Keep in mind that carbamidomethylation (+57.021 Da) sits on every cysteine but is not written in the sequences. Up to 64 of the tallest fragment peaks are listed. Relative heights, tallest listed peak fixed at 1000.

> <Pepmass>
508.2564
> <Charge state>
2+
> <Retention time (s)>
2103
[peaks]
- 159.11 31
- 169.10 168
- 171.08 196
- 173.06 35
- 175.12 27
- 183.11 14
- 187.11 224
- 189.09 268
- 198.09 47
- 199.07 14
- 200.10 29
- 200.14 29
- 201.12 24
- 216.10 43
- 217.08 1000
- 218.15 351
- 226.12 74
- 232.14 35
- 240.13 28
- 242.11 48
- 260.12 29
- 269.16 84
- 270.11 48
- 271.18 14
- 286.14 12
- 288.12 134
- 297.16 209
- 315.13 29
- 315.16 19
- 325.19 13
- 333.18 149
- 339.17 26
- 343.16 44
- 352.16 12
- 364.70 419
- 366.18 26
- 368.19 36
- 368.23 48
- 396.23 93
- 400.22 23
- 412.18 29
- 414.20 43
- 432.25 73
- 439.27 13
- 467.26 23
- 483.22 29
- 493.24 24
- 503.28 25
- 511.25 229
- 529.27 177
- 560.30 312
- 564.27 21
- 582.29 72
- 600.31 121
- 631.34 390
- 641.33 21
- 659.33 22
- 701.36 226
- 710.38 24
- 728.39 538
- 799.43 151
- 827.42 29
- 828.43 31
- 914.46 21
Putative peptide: TDAPAGAVDAK
Posterior probability: 0.99
Not ruled out: none
Mods: none; Formula: C42H70N12O17; Calculated mass: 1014.4982 Da; Source protein: Ribosomal RNA small subunit methyltransferase H (rsmH, Q5LU79); Protein positions: 309-319
Marked peaks: 169.10 internal AP, 189.09 a2, 199.07 b2-H2O, 200.10 internal AGA, 200.14 y2-H2O, 201.12 y2-NH3, 217.08 b2, 218.15 y2, 226.12 internal PAG, 240.13 internal APA, 260.12 a3, 270.11 b3-H2O, 286.14 internal AVD, 288.12 b3, 297.16 internal APAG, 315.16 y3-H2O, 333.18 y3, 343.16 internal GAVD, 364.70 y8 2+, 396.23 internal PAGAV, 400.22 y9 2+, 432.25 y4, 503.28 y5, 511.25 internal PAGAVD, 560.30 y6, 631.34 y7, 710.38 y8-H2O, 728.39 y8, 799.43 y9, 914.46 y10

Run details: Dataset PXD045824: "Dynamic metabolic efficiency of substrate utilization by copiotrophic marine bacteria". Species listed for the study: Alteromonas macleodii and Ruegeria pomeroyi DSS-3. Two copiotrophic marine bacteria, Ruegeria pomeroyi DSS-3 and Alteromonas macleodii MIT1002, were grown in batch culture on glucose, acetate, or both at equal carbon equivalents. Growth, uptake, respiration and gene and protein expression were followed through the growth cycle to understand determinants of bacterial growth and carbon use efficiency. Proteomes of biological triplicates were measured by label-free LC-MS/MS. Proteins were digested with trypsin. Acquisition instrument: Orbitrap Fusion.